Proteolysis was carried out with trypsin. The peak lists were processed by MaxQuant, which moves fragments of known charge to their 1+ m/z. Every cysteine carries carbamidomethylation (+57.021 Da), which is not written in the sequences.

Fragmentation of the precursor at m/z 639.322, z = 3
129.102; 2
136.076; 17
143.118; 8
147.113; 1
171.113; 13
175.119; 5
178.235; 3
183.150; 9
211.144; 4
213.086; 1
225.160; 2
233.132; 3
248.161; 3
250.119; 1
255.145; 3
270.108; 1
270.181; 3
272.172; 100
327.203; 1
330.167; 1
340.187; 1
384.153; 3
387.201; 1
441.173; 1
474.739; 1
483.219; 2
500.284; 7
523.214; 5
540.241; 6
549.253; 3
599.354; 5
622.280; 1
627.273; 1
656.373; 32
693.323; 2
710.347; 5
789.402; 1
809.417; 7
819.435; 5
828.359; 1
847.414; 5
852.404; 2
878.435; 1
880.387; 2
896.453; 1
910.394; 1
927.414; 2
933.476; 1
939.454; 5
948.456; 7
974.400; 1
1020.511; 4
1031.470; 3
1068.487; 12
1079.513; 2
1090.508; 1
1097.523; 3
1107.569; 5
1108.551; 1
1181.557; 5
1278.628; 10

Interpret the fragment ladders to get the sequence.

The 3+ precursor ion, m/z 639.322, has neutral mass 1914.944 Da.

y ions: C-terminus first, starting mass water plus a proton (19.018):
y1 175.119: +156.101 = R
y2 272.172: +97.053 = P
y3 387.201: +115.029 = D
y4 500.284: +113.083 = L/I
y5 599.354: +99.070 = V
y6 656.373: +57.019 = G
y7 819.435: +163.062 = Y
y8 933.476: +114.041 = N
y9 1020.511: +87.035 = S
Delta mass, final y ion to intact peptide (MH+): 895.44 = a stretch of undetermined residues

b ions: N-terminus first, starting mass one proton (1.007):
b2 171.113: +170.106 = a gap that could be A + V, or G + L/I
b3 270.181: +99.068 = V
b4 327.203: +57.022 = G
b 710.347: +383.144 = a stretch of undetermined residues
b 809.417: +99.070 = V
b 896.453: +87.036 = S
b 1097.523: +201.070 = a gap that could be N + S

That gives <gap 170.106>VG<gap 383.144>VSSNYGVLDPR; these steps do not settle the rest. Each L may be isoleucine.

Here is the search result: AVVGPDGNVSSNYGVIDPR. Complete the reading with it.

170.106 Da is AV, whose residues add up to 170.106.
383.144 Da is PDGN, whose residues add up to 383.144.
Its calculated mass is 1914.944 Da, and the precursor gives 1914.944.

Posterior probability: 99%
Peak assignments: 175.119 -> y1+, 272.172 -> y2+, 387.201 -> y3+, 500.284 -> y4+, 599.354 -> y5+, 656.373 -> y6+, 819.435 -> y7+, 933.476 -> y8+, 1020.511 -> y9+, 171.113 -> b2+, 270.181 -> b3+, 327.203 -> b4+, 710.347 -> b8+, 809.417 -> b9+, 896.453 -> b10+, 1097.523 -> b12+, 255.145 -> y2-NH3+, 1090.508 -> y10-NH3+, 693.323 -> b8-NH3+, 878.435 -> b10-H2O+, 1079.513 -> b12-H2O+, 143.118 -> a2+, 213.086 -> PD internal, 270.108 -> GPD internal, 384.153 -> PDGN internal, 483.219 -> PDGNV internal, 136.076 -> imm Y